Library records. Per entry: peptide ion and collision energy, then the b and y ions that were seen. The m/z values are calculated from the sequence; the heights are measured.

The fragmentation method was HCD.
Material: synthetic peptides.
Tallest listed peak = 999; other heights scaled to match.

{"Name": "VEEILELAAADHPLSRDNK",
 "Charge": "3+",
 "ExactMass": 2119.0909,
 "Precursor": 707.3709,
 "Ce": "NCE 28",
 "Mz": [147.1128, 229.1183, 261.1557, 358.1609, 415.2299, 471.2449, 483.7594, 541.2729, 576.7914, 584.3290, 612.3100, 619.3158, 647.8286, 704.3706, 713.3716, 732.3999, 751.3985, 768.8919, 825.4339, 829.4526, 872.9650, 881.9760, 946.4973, 966.5115, 1011.0186, 1081.5385, 1152.5756, 1154.5940, 1223.6127, 1294.6498, 1407.7339],
 "I": [40, 609, 100, 490, 20, 150, 70, 30, 80, 40, 160, 40, 320, 400, 30, 10, 20, 719, 999, 190, 30, 470, 949, 220, 200, 50, 50, 10, 40, 40, 20],
 "label": ["y1", "b2", "y2", "b3", "y7(2+)", "b4", "y8(2+)", "y9(2+)", "y10(2+)", "b5", "y11(2+)", "y5", "y12(2+)", "y13(2+)", "b6", "y6", "b14(2+)", "y14(2+)", "y15(2+)", "y7", "b16(2+)", "y16(2+)", "y17(2+)", "y8", "y18(2+)", "y9", "y10", "b11", "y11", "y12", "y13"]}

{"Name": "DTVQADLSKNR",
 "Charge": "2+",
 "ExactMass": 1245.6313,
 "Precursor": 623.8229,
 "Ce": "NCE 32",
 "Mz": [175.1190, 217.0819, 289.1619, 309.1901, 316.1503, 366.7036, 402.2221, 417.2568, 444.2089, 466.2514, 504.2889, 515.2460, 515.7856, 566.3094, 617.3729, 630.2729, 732.3999, 803.4370, 931.4955, 1030.5640],
 "I": [70, 360, 80, 20, 100, 20, 50, 80, 80, 260, 270, 50, 310, 110, 430, 30, 539, 999, 829, 140],
 "label": ["y1", "b2", "y2", "y5(2+)", "b3", "y6(2+)", "y7(2+)", "y3", "b4", "y8(2+)", "y4", "b5", "y9(2+)", "y10(2+)", "y5", "b6", "y6", "y7", "y8", "y9"]}

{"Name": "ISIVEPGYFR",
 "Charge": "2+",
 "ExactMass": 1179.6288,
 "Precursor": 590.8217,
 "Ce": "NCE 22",
 "Mz": [201.1234, 314.2074, 320.1661, 322.1874, 384.6874, 413.2758, 434.2216, 485.2507, 490.7636, 534.2797, 542.3184, 639.3250, 768.3675, 867.4359, 980.5200, 1067.5520],
 "I": [200, 170, 20, 20, 30, 180, 20, 10, 250, 60, 170, 999, 619, 639, 220, 190],
 "label": ["b2", "b3", "y5(2+)", "y2", "y6(2+)", "b4", "y7(2+)", "y3", "y8(2+)", "y9(2+)", "b5", "y5", "y6", "y7", "y8", "y9"]}

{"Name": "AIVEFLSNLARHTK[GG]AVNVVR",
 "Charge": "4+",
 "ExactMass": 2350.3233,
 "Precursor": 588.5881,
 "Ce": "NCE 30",
 "Mz": [175.1190, 185.1284, 284.1969, 413.2395, 487.2987, 500.7986, 560.3202, 569.3280, 586.3671, 589.3284, 598.0148, 647.0377, 647.3785, 657.4042, 682.8971, 690.0519, 723.0746, 739.4391, 760.4240, 796.4606, 839.9766, 896.5187, 899.5421, 970.0529, 1000.5898, 1034.5741],
 "I": [40, 230, 30, 20, 20, 30, 60, 20, 20, 110, 70, 360, 420, 30, 70, 440, 999, 40, 30, 70, 270, 120, 10, 150, 10, 30],
 "label": ["y1", "b2", "b3", "b4", "y4", "y8(2+)", "y14(3+)", "y9(2+)", "y5", "b15(3+)", "y15(3+)", "y16(3+)", "y10(2+)", "y6", "y11(2+)", "y17(3+)", "y18(3+)", "y12(2+)", "b7", "y13(2+)", "y14(2+)", "y15(2+)", "y7", "y16(2+)", "y8", "y17(2+)"]}

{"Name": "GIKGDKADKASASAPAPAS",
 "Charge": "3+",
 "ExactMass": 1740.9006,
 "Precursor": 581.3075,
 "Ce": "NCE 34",
 "Mz": [106.0499, 171.1128, 177.0870, 274.1397, 299.2078, 345.1768, 356.2292, 442.2296, 457.2587, 471.2562, 492.7773, 536.2933, 571.8118, 599.3511, 615.3279, 636.3331, 650.8464, 670.3882, 699.3728, 734.8914, 783.4177, 785.4152, 786.4048, 818.9363, 913.5101, 984.5472, 1071.5793, 1142.6165, 1300.6855],
 "I": [80, 30, 40, 999, 20, 30, 30, 40, 50, 60, 30, 30, 70, 30, 80, 10, 559, 20, 200, 849, 10, 40, 10, 20, 10, 30, 10, 30, 30],
 "label": ["y1", "b2", "y2", "y3", "b3", "y4", "b4", "y5", "b9(2+)", "b5", "b10(2+)", "b11(2+)", "b12(2+)", "b6", "b13(2+)", "y14(2+)", "b14(2+)", "b7", "b15(2+)", "b16(2+)", "b17(2+)", "b8", "y17(2+)", "b18(2+)", "b9", "b10", "b11", "b12", "b14"]}

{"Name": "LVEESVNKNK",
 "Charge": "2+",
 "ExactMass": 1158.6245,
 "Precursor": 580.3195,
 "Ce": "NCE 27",
 "Mz": [147.1128, 213.1598, 261.1557, 342.2024, 389.2507, 409.7220, 471.2449, 474.2433, 503.2936, 523.7775, 558.2770, 602.3621, 689.3940, 818.4366, 899.4833, 947.4792, 1013.5262, 1046.5476],
 "I": [70, 559, 90, 100, 30, 20, 50, 569, 100, 340, 20, 70, 210, 270, 20, 999, 60, 60],
 "label": ["y1", "b2", "y2", "b3", "y3", "y7(2+)", "b4", "y8(2+)", "y4", "y9(2+)", "b5", "y5", "y6", "y7", "b8", "y8", "b9", "y9"]}

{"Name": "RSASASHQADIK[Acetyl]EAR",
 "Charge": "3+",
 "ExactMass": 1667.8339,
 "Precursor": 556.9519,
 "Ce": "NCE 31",
 "Mz": [158.0924, 175.1190, 246.1561, 349.1725, 375.1987, 413.2017, 448.7203, 473.2467, 486.7591, 506.2338, 545.3042, 555.2885, 560.2787, 562.7758, 598.8046, 647.8286, 658.3882, 697.3376, 712.3499, 713.3577, 747.8684, 756.8737, 773.4152, 844.4523, 972.5109],
 "I": [10, 70, 220, 440, 80, 899, 310, 80, 50, 480, 290, 140, 629, 60, 20, 100, 310, 529, 110, 20, 50, 60, 440, 999, 460],
 "label": ["b3(2+)", "y1", "y2", "b7(2+)", "y3", "b8(2+)", "b9(2+)", "b5", "y8(2+)", "b10(2+)", "y4", "y9(2+)", "b6", "b11(2+)", "y10(2+)", "b12(2+)", "y5", "b7", "b13(2+)", "y13(2+)", "b14(2+)", "y14(2+)", "y6", "y7", "y8"]}

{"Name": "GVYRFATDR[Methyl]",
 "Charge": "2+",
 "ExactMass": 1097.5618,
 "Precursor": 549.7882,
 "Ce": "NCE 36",
 "Mz": [157.0972, 189.1346, 304.1616, 320.1605, 390.2116, 405.2092, 471.7432, 476.2463, 623.3148, 694.3671, 795.4148, 910.4418],
 "I": [70, 999, 40, 50, 30, 80, 50, 300, 569, 60, 50, 579],
 "label": ["b2", "y1", "y2", "b3", "y6(2+)", "y3", "y7(2+)", "y4", "y5", "b6", "b7", "b8"]}

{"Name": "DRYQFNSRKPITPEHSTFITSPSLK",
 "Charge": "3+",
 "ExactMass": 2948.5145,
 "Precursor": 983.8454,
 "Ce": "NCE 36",
 "Mz": [147.1128, 260.1969, 272.1353, 347.2289, 435.1987, 444.2816, 531.3137, 534.2545, 563.2573, 598.3020, 609.3299, 632.3614, 703.3704, 710.3256, 753.8942, 866.9419, 877.9698, 892.5139, 935.4714, 993.5615, 1029.5112, 1067.5017, 1103.0454, 1159.5874, 1210.1113, 1217.6525, 1253.6273],
 "I": [316, 350, 117, 166, 33, 999, 316, 117, 33, 166, 33, 250, 50, 33, 117, 283, 33, 33, 133, 33, 67, 50, 150, 100, 50, 50, 50],
 "label": ["y1", "y2", "b2", "y3", "b3", "y4", "y5", "b8(2+)", "b4", "b9(2+)", "y11(2+)", "y6", "b11(2+)", "b5", "b12(2+)", "b14(2+)", "y16(2+)", "y8", "b15(2+)", "y9", "b17(2+)", "b8", "b18(2+)", "b19(2+)", "b20(2+)", "y11", "b21(2+)"]}